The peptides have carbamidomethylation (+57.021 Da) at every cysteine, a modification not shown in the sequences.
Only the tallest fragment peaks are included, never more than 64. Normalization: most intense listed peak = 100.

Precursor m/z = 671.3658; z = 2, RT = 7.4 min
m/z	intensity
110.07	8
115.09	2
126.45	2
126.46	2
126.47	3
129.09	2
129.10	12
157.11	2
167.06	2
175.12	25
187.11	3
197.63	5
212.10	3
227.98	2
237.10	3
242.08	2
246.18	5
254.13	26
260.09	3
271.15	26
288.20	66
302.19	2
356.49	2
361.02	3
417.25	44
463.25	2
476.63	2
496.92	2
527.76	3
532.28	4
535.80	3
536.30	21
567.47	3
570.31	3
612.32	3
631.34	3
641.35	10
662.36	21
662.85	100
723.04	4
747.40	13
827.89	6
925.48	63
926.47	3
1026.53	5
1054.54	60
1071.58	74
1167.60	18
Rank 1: NRPNISKDELR
P(correct): 0.99
Calculated monoisotopic mass: 1340.7161 Da
Error: +0.7 ppm
Bond coverage: 6 of 10
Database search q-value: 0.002
Protein match: 40S ribosomal protein S24 (SMACR_06911, A0A8S8ZZP5)
Protein positions: 34-44
Order taken from the database: N1-R2, P3-I5, S6-K7
Labelled peaks: 157.11 = y1-H2O, 175.12 = y1, 212.10 = internal-PN, 254.13 = b2-NH3, 271.15 = b2, 288.20 = y2, 417.25 = y3, 463.25 = b8²⁺, 527.76 = b9²⁺, 532.28 = y4, 536.30 = y9²⁺, 662.36 = parent-H2O²⁺, 662.85 = parent-NH3²⁺, 747.40 = y6, 925.48 = b8, 1026.53 = a9, 1054.54 = b9, 1071.58 = y9, 1167.60 = b10

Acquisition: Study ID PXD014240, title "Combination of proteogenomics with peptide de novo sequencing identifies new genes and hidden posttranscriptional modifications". Origin (species): Sordaria macrospora. The sample: strain: R19027 (wild type); genotype: wild type; genome: PRJNA391581; material: mycelium; time: 7 days; medium: BMM liquid medium; method: trypsin digestion, pH 8. Enzyme used for proteolysis: trypsin.